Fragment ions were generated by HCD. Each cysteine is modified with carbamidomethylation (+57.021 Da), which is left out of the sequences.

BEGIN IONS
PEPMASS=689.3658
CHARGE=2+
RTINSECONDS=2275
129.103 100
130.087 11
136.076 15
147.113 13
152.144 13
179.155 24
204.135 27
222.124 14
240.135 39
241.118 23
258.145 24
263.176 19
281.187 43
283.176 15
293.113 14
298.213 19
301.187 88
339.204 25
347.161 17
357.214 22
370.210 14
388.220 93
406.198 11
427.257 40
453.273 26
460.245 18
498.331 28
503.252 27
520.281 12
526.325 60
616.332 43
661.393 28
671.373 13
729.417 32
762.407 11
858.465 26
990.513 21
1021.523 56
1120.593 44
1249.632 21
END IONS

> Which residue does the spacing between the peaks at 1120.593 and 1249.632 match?
The spacing comes out at 129.039. That corresponds to glutamate (E), residue mass 129.043.

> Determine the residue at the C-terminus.
It is lysine (K).

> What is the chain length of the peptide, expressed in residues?
12 residues long.

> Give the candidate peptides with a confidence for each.
1. KEVYELLDSPGK, 99%

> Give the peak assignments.
129.103: y1-18, 130.087: y1-17, 136.076: immonium Y, 147.113: y1, 204.135: y2, 240.135: b2-18, 241.118: b2-17, 258.145: b2, 283.176: y3-18, 293.113: internal YE, 301.187: y3, 339.204: b3-18, 357.214: b3, 370.210: y4-18, 388.220: y4, 406.198: internal YEL, 503.252: y5, 520.281: b4, 616.332: y6, 729.417: y7, 762.407: b6, 858.465: y8, 990.513: b8, 1021.523: y9, 1120.593: y10, 1249.632: y11